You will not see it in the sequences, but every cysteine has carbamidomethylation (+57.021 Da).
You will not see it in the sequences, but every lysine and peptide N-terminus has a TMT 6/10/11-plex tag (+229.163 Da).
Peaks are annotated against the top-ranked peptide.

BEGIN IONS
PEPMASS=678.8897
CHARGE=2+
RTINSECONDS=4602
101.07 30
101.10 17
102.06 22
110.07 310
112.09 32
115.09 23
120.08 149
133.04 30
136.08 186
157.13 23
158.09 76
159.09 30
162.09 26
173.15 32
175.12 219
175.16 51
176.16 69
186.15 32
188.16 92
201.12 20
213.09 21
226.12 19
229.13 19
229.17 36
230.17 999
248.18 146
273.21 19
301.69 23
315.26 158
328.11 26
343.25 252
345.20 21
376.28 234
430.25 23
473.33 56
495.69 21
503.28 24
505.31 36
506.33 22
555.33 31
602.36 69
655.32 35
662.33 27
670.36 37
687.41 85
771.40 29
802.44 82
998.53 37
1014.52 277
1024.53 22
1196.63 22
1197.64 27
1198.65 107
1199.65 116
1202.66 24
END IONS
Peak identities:
| m/z | ion |
|---|---|
| 175.12 | y1 |
| 687.41 | y7 |
| 802.44 | y8 |
| 1014.52 | y10 |
| 343.25 | b1 |
| 555.33 | b3 |
| 670.36 | b4 |
| 771.40 | b5 |
| 998.53 | b8 |
| 158.09 | y1-NH3 |
| 229.13 | y2-NH3 |
| 315.26 | a1 |
| 328.11 | PDD internal |
| 112.09 | imm. R-NH3 |
| 230.17 | intact tag |
Peptide: LPDDTLGGLAR
ID confidence: 99%
Mods: only the fixed ones; Formula: C56[13C]4H102N15[15N]O19; Mass error: +2.7 ppm; Share of listed intensity explained: 51%; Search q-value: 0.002; From protein: LRRCT domain-containing protein (LRG1, A0ABI8ARC5); Location: 157-167; Organism: Felis catus; Order not fixed by the main ion series: P2-D3, L6-G8, L9-A10

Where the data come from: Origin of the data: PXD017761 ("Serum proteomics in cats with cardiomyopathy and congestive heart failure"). Organism of origin: Felis catus. Recorded for this sample: material: serum. Peptides were generated by digestion with trypsin. Spectra from Q Exactive.